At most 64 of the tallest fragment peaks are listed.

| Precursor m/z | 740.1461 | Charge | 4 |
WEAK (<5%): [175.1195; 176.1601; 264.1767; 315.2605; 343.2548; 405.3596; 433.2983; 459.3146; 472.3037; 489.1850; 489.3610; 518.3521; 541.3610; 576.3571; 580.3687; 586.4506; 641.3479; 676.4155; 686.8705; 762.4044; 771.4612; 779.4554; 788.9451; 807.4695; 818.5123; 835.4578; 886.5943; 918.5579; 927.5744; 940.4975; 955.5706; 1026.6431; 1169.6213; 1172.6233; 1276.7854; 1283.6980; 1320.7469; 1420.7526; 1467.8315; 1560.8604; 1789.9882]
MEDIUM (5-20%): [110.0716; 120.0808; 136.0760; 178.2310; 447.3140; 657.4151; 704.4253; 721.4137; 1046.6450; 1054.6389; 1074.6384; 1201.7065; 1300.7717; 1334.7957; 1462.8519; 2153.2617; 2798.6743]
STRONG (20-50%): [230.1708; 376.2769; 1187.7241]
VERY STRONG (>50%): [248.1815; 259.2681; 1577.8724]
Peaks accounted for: y1 +K(+229.16) 376.28; y4 +PTM(+15.99) 721.41; y5 +N 835.46; b5 2+ 472.30; b6 +M 1074.64; b7 +I 1187.72; b8 +F 1334.80; b9 +Q 1462.85; b10 +D 1577.87; y2-CH4SO 459.31; y4-CH4SO 657.42; y5-CH4SO 771.46; b10-NH3 1560.86; a6 1046.65; imm(F) 120.08; tag ion 230.17
Candidate: (+229.16)-GK(+229.16)EIGMIFQDPM(+15.99)TSLNPTM(+15.99)K(+229.16)
Certainty: 90%
Mods: a TMT 6/10/11-plex tag on the N-terminus, a TMT 6/10/11-plex tag on K2, oxidation on M12, oxidation on M19 and a TMT 6/10/11-plex tag on K20
Elemental formula: C121[13C]12H220N27[15N]3O38S3
Mass error: -4.3 ppm
Backbone bonds with an ion: 9 of 19
Taxon: Bacillus subtilis
Observed mass: 2956.555 Da
Order not fixed by the main ion series: G1-G5, P11-L15, P17-M19

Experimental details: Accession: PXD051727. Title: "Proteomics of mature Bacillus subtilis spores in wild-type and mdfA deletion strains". The sample analysed here came from Bacillus subtilis PY79. Experimental condition: strain: PY79; material: mature spores; extract: high pH reversed-phase peptide fraction; fraction: 6. Digestion: trypsin. The instrument in this experiment was Orbitrap Fusion.